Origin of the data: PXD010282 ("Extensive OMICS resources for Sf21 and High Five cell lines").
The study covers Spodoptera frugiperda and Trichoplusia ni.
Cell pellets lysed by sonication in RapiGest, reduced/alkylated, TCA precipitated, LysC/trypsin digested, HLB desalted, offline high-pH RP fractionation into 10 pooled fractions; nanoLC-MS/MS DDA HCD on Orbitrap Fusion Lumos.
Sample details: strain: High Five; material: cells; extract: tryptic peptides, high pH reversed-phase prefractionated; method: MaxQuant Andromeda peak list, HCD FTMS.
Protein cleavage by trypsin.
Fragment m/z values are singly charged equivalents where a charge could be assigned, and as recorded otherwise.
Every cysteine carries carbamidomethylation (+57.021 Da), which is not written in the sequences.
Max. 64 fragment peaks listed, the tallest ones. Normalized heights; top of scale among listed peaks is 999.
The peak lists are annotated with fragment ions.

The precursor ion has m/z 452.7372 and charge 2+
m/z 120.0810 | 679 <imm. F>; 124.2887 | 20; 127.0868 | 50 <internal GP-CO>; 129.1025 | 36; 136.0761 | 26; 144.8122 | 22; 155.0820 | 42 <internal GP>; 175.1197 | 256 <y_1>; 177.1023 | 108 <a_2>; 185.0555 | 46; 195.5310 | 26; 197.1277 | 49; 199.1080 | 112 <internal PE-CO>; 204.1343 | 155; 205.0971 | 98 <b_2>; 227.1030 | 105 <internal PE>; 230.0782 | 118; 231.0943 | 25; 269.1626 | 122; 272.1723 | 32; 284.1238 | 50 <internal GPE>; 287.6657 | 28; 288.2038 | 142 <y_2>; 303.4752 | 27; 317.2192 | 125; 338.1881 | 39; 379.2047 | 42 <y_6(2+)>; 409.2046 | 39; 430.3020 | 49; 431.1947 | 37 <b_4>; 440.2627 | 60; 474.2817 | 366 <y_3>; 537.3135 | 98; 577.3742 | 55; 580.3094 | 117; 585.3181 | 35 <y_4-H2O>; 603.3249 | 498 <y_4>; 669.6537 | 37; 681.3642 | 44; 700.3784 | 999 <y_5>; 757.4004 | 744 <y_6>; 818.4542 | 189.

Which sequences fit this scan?
FGPEWLR
Probability: 99%

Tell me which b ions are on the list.
b2 and b4.

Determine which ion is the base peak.
Ion y_5 is the peak at m/z 700.3784: the last 5 residues (PEWLR), charge 1+.